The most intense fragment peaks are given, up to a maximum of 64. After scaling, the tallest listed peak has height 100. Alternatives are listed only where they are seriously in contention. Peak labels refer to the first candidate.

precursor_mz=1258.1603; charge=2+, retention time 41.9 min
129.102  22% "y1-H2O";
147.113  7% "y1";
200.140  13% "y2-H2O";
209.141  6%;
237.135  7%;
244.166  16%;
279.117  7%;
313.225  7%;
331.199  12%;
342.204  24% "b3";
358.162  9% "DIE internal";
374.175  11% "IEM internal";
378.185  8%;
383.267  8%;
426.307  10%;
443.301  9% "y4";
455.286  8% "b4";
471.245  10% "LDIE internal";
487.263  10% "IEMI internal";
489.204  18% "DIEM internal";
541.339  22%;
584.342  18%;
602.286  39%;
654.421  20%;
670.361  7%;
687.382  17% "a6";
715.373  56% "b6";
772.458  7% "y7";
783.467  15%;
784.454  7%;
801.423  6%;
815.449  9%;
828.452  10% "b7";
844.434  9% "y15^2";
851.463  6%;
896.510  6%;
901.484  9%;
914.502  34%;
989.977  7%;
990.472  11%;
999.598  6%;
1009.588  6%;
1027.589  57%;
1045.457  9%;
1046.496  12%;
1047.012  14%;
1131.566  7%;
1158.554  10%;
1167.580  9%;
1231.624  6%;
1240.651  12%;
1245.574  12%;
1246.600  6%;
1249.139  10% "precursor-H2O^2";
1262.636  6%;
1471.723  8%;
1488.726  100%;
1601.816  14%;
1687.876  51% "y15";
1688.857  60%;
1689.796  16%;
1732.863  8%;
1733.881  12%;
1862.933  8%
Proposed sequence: ILDIEMIPENGFELEELSPKAK
Estimated confidence: high, 90%
Modified residues: none
Calculated monoisotopic mass: 2514.2927 Da
Cleavages seen: 7 of 21
Protein's organism: Methanococcus maripaludis
Residues the ladder does not order: I1-D3, E5-M6, P8-E15, E16-S18, P19-A21

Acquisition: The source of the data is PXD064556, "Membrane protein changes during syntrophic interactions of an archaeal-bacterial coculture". Species in the dataset: Nitratidesulfovibrio vulgaris str. Hildenborough and Methanococcus maripaludis S2. Experimental condition: treatment: monoculture; material: whole cells; medium: CCMA medium, anaerobic, 37 °C; time: stationary phase. Proteolysis: trypsin. Fragment spectra were generated by HCD and measured on Orbitrap Exploris 480.